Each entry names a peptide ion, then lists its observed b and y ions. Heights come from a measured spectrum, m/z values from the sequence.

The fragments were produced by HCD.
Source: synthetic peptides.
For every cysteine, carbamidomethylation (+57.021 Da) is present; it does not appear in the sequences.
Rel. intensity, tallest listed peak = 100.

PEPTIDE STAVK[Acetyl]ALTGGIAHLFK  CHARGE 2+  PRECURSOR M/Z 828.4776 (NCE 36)
1396.831 = 7 <y13>
1297.763 = 63 <y12>
1127.657 = 100 <y11>
1056.620 = 74 <y10>
943.536 = 77 <y9>
842.488 = 58 <y8>
785.467 = 21 <y7>
728.445 = 9 <y6>
649.385 = 10 <y12++>
615.361 = 49 <y5>
544.324 = 68 <y4>
529.298 = 12 <b5>
407.265 = 30 <y3>
359.193 = 35 <b4>
294.181 = 37 <y2>
260.124 = 81 <b3>
189.087 = 11 <b2>
147.113 = 25 <y1>

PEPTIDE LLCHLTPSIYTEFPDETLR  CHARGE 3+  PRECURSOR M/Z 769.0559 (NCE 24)
1575.788 = 2 <b13>
1428.719 = 6 <b12>
1299.677 = 2 <b11>
1270.595 = 7 <y10>
1198.629 = 10 <b10>
1107.532 = 17 <y9>
1035.566 = 22 <b9>
1006.484 = 18 <y8>
922.482 = 7 <b8>
877.441 = 44 <y7>
788.397 = 4 <b13++>
784.386 = 2 <y13++>
738.397 = 20 <b6>
730.373 = 100 <y6>
714.863 = 6 <b12++>
650.342 = 12 <b11++>
637.349 = 5 <b5>
635.801 = 3 <y10++>
633.320 = 6 <y5>
599.818 = 10 <b10++>
554.269 = 3 <y9++>
524.265 = 1 <b4>
518.293 = 14 <y4>
461.744 = 3 <b8++>
439.224 = 15 <y7++>
389.251 = 2 <y3>
365.690 = 22 <y6++>
175.119 = 1 <y1>

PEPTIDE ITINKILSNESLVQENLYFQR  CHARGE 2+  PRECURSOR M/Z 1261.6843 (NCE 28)
1953.008 = 3 <y16>
1839.924 = 21 <y15>
1726.839 = 30 <y14>
1639.807 = 15 <y13>
1553.890 = 6 <b14>
1525.765 = 16 <y12>
1425.831 = 20 <b13>
1396.722 = 33 <y11>
1326.763 = 15 <b12>
1309.690 = 21 <y10>
1213.679 = 3 <b11>
1205.142 = 9 <y20++>
1196.606 = 45 <y9>
1154.618 = 18 <y19++>
1126.647 = 19 <b10>
1098.076 = 26 <y18++>
1097.537 = 76 <y8>
1041.055 = 22 <y17++>
997.604 = 10 <b9>
969.479 = 30 <y7>
883.561 = 19 <b8>
840.436 = 28 <y6>
796.529 = 66 <b7>
726.393 = 11 <y5>
683.445 = 100 <b6>
613.309 = 34 <y4>
570.361 = 38 <b5>
450.246 = 36 <y3>
442.266 = 15 <b4>
303.178 = 17 <y2>
215.139 = 8 <b2>
175.119 = 18 <y1>

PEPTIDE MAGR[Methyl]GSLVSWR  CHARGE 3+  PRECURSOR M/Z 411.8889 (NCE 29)
804.436 = 4 <y7>
687.361 = 8 <b7>
660.383 = 3 <y5>
574.277 = 3 <b6>
551.809 = 100 <y10++>
547.299 = 9 <y4>
516.291 = 29 <y9++>
448.230 = 21 <y3>
361.198 = 3 <y2>
330.695 = 2 <y5++>
203.085 = 2 <b2>
175.119 = 6 <y1>

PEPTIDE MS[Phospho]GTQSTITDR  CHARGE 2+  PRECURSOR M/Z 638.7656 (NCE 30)
978.485 = 27 <y9>
921.464 = 16 <y8>
820.416 = 42 <y7>
692.357 = 100 <y6>
605.325 = 41 <y5>
504.278 = 28 <y4>
410.712 = 8 <y7++>
391.194 = 29 <y3>
299.046 = 10 <b2>
290.146 = 10 <y2>
175.119 = 31 <y1>

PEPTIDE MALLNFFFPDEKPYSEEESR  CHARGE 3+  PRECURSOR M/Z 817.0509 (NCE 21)
1465.644 = 2 <y12>
1453.718 = 1 <b12>
1325.623 = 2 <b11>
1253.564 = 1 <y10>
1196.581 = 2 <b10>
1159.552 = 9 <y19++>
1124.522 = 33 <y9>
1124.034 = 29 <y18++>
1067.492 = 52 <y17++>
1010.950 = 100 <y16++>
996.427 = 21 <y8>
984.501 = 9 <b8>
953.928 = 49 <y15++>
899.374 = 1 <y7>
880.394 = 76 <y14++>
837.433 = 7 <b7>
806.860 = 55 <y13++>
736.311 = 3 <y6>
733.326 = 61 <y12++>
727.363 = 6 <b12++>
690.364 = 13 <b6>
684.799 = 3 <y11++>
627.286 = 12 <y10++>
562.765 = 5 <y9++>
543.296 = 9 <b5>
520.236 = 1 <y4>
498.717 = 11 <y8++>
429.253 = 23 <b4>
316.169 = 51 <b3>
262.151 = 4 <y2>
203.085 = 31 <b2>

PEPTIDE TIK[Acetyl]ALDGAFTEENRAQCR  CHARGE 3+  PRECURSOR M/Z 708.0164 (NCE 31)
1010.997 = 1 <y17++>
954.455 = 98 <y16++>
869.402 = 100 <y15++>
833.884 = 64 <y14++>
804.389 = 1 <y6>
777.342 = 39 <y13++>
719.828 = 67 <y12++>
691.318 = 3 <y11++>
655.799 = 5 <y10++>
582.265 = 2 <y9++>
467.220 = 2 <y7++>
456.282 = 4 <b4>
402.698 = 3 <y6++>
385.245 = 11 <b3>
215.139 = 6 <b2>
175.119 = 1 <y1>

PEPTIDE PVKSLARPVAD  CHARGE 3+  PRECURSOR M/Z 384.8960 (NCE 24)
828.457 = 3 <y8>
752.478 = 10 <b7>
628.341 = 8 <y6>
596.377 = 2 <b6>
557.304 = 4 <y5>
528.314 = 4 <y10++>
525.340 = 1 <b5>
510.322 = 76 <b10++>
478.780 = 4 <y9++>
474.803 = 100 <b9++>
425.269 = 10 <b8++>
412.255 = 16 <b4>
401.203 = 3 <y4>
376.742 = 24 <b7++>
325.223 = 5 <b3>
263.173 = 3 <b5++>
205.082 = 28 <y2>
197.128 = 22 <b2>
134.045 = 88 <y1>

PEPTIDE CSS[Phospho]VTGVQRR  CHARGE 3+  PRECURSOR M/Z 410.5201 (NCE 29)
716.416 = 3 <y6>
491.745 = 3 <y8++>
408.246 = 40 <y7++>
358.712 = 100 <y6++>
308.188 = 25 <y5++>
248.070 = 6 <b2>
230.143 = 2 <y3++>
175.119 = 14 <y1>

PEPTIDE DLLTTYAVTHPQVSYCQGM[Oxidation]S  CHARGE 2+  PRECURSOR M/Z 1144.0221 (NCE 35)
1580.683 = 2 <y14>
1526.785 = 2 <b14>
1439.753 = 8 <b13>
1410.578 = 4 <y12>
1340.684 = 11 <b12>
1309.530 = 4 <y11>
1212.626 = 2 <b11>
1172.471 = 17 <y10>
1115.573 = 14 <b10>
1017.983 = 2 <b18++>
978.514 = 5 <b9>
973.425 = 3 <y17++>
877.467 = 5 <b8>
848.291 = 5 <y7>
778.398 = 15 <b7>
761.259 = 5 <y6>
707.361 = 9 <b6>
598.196 = 30 <y5>
544.298 = 8 <b5>
443.250 = 26 <b4>
438.165 = 21 <y4>
342.202 = 47 <b3>
310.107 = 24 <y3>
253.085 = 39 <y2>
229.118 = 100 <b2>

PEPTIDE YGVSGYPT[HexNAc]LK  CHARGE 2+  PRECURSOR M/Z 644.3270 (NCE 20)
1124.583 = 10 <y9>
1067.562 = 12 <y8>
968.494 = 100 <y7>
881.461 = 42 <y6>
824.440 = 16 <y5>
724.330 = 2 <b7>
661.377 = 60 <y4>
627.277 = 38 <b6>
534.285 = 17 <y8++>
464.214 = 10 <b5>
407.193 = 18 <b4>
320.160 = 58 <b3>
260.197 = 2 <y2>
221.092 = 48 <b2>
147.113 = 3 <y1>

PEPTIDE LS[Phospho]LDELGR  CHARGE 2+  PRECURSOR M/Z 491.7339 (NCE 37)
869.376 = 6 <y7>
702.378 = 36 <y6>
589.294 = 86 <y5>
474.267 = 100 <y4>
345.224 = 50 <y3>
281.090 = 14 <b2>
232.140 = 21 <y2>
175.119 = 49 <y1>